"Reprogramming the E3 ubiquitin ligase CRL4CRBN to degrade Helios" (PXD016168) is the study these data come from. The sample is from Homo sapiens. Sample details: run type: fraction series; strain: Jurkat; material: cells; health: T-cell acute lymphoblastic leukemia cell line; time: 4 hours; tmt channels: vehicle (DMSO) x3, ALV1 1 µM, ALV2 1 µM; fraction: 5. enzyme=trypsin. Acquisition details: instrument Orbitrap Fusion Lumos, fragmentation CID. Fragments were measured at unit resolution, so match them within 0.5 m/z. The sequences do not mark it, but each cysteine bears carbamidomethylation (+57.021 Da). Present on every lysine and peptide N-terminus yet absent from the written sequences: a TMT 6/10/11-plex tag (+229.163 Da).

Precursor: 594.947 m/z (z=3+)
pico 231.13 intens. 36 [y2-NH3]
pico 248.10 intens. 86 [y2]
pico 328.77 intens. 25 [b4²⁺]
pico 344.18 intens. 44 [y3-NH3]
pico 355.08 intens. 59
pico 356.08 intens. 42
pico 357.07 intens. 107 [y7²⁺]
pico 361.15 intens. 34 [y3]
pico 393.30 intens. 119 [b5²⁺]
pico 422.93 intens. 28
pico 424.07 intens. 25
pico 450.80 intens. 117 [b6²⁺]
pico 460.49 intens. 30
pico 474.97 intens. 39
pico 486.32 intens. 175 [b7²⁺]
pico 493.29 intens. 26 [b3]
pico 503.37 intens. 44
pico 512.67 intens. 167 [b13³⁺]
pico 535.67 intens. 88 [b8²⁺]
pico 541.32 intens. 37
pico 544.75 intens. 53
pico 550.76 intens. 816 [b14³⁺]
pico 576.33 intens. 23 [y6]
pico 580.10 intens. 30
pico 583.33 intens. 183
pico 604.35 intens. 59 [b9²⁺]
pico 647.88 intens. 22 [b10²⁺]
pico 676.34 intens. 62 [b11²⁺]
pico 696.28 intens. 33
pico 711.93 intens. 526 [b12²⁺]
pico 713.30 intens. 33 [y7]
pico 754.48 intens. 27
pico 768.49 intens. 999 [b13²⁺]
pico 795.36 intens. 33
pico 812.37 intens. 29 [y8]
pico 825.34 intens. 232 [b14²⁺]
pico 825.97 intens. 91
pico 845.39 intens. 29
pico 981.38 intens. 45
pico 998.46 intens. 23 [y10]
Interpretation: HGS[Dehydrated]YEDAVHSGALND (85%)
Modifications: dehydration on S3
Chemical formula: C73[13C]4H112N21[15N]O27
Calculated monoisotopic mass: 1781.8172 Da
Share of listed intensity explained: 82%
Protein match: T-complex protein 1 subunit alpha (TCP1, P17987)
Location: 542-556
Protein's organism: Homo sapiens
Stretches of unproven order: H1-S3